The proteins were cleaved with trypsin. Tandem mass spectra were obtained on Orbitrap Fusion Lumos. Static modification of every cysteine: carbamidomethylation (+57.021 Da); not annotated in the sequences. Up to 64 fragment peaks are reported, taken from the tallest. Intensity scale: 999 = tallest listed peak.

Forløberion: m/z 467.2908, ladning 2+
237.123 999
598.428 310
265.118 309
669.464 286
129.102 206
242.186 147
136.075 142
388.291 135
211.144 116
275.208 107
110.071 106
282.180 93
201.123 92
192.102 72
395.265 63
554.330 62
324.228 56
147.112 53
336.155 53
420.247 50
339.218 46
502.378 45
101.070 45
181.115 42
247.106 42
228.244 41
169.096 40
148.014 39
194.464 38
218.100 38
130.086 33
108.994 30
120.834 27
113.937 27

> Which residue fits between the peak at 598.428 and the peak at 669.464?
The step is 71.036; alanine (A) has residue mass 71.037 and matches it.

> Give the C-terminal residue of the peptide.
Lysine, symbol K.

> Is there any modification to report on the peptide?
No, none.

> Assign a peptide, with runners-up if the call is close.
TYAPIIKK
ID confidence: high, 99%
Runners-up: none found

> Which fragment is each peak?
y1+ = 147.112, y2+ = 275.208, y3+ = 388.291, y5+ = 598.428, y6+ = 669.464, b2+ = 265.118, b3+ = 336.155, y1-H2O+ = 129.102, y1-NH3+ = 130.086, b2-H2O+ = 247.106, a2+ = 237.123, internal AP = 169.096, internal PI = 211.144, internal IK = 242.186, internal API = 282.180, internal PII = 324.228, internal APII = 395.265, imm(Y) = 136.075

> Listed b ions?
b2 and b3.

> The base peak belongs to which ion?
What appears at m/z 237.123 is a2+, namely the first 2 residues (TY), charge 1+, minus CO.